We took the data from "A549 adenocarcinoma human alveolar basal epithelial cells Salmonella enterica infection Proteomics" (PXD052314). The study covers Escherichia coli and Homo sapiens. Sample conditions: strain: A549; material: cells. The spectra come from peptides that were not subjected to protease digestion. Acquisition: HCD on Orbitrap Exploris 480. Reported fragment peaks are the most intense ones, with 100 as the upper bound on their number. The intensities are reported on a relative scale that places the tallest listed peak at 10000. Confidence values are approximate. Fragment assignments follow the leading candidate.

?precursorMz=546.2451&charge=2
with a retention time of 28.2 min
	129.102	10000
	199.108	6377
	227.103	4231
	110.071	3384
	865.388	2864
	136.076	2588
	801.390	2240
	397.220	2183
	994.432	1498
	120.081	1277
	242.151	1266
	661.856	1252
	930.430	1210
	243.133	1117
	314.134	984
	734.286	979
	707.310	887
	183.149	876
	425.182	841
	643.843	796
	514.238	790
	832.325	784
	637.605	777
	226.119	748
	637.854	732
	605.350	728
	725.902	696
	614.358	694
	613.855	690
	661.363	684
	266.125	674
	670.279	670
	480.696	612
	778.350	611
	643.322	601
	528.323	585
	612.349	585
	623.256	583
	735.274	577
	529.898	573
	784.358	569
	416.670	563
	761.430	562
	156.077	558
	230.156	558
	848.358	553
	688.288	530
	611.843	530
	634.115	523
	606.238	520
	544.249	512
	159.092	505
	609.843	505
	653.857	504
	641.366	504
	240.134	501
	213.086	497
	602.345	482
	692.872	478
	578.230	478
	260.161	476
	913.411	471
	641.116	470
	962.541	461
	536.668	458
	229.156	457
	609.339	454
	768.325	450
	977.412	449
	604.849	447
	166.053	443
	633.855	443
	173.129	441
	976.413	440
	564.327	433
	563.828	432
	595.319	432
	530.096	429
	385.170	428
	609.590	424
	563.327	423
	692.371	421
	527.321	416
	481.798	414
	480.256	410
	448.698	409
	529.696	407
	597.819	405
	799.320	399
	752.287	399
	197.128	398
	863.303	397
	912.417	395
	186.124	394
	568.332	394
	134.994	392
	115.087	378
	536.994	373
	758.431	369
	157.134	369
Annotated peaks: y2 260.16; y3 397.22; y4 544.25; y5 707.31; y6 778.35; y7 865.39; y8 994.43; b2 227.10; b3 314.13; b4 385.17; b7 832.33; b7(2+) 416.67; b8(2+) 480.70; y2-H2O 242.15; y2-NH3 243.13; y4-CH4SO 480.26; y5-CH4SO 643.32; y7-CH4SO 801.39; y7-NH3 848.36; y8-CH4SO 930.43; y8-H2O 976.41; y8-NH3 977.41; b7-CH4SO 768.33; a2 199.11; imm(H) 110.07; imm(Y) 136.08
Proposed sequence: PESAYM(ox)HQL
Probability correct: 0.99
Mods: oxidation on M6; Elemental formula: C47H70N12O16S; Precursor mass error: +0.3 ppm; Matched intensity: 43%; Backbone bonds with an ion: 8 of 8; Source protein: 26S proteasome non-ATPase regulatory subunit 8 (PSMD8, P48556); Organism: Homo sapiens; Neutral mass: 1090.476 Da